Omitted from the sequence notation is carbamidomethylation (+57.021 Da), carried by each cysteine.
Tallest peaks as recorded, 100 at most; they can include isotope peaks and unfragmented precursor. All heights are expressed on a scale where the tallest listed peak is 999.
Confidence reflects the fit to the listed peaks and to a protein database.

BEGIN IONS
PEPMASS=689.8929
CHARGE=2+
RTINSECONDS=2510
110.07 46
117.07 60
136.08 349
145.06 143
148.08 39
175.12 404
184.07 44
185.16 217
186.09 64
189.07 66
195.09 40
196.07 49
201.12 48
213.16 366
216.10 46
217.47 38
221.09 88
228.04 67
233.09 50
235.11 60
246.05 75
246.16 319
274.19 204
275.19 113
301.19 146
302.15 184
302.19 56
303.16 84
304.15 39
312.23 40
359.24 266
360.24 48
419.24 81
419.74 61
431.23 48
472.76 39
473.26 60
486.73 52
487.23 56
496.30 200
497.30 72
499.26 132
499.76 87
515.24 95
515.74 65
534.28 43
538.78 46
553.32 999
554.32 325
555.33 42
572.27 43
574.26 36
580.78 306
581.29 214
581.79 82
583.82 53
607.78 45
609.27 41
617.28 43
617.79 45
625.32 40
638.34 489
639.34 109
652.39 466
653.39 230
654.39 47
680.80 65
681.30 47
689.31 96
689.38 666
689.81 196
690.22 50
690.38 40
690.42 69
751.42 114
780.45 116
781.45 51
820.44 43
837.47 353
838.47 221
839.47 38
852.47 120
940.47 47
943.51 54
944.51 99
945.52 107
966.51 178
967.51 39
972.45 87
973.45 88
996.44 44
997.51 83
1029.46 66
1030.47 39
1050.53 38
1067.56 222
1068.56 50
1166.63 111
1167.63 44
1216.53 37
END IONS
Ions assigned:
y(1)	175.12
y(5)	638.34
y(6)	751.42
y(7)	852.47
y(8)	966.51
y(9)	1067.56
y(9) 2+	534.28
y(10)	1166.63
y(10) 2+	583.82
b(2)	213.16
b(3)	312.23
y(9)-NH3	1050.53
a(2)	185.16
imm H	110.07
y(5) M+1	639.34
y(8) M+1	967.51
y(9) M+1	1068.56
y(10) M+1	1167.63
Ranking:
  LVVTNTLPQTHR (prob. 0.99)
Chemical formula: C60H103N19O18
Share of listed intensity explained: 22%
Bond coverage: 7 of 11
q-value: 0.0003
Species: Phaffia rhodozyma
Measured neutral mass: 1377.771 Da
Residues whose order the peaks leave open: L1-V2, P8-H11

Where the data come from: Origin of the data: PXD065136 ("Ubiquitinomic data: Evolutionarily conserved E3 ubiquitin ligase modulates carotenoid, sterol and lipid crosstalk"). Sample species: Phaffia rhodozyma. The sample: strain: CBS 6938; genotype: wild type; material: cells; time: 12 h culture; extract: K-ε-GG ubiquitin remnant peptide enrichment. Proteolysis was carried out with trypsin. Spectra were acquired by HCD fragmentation; the instrument was Q Exactive HF-X.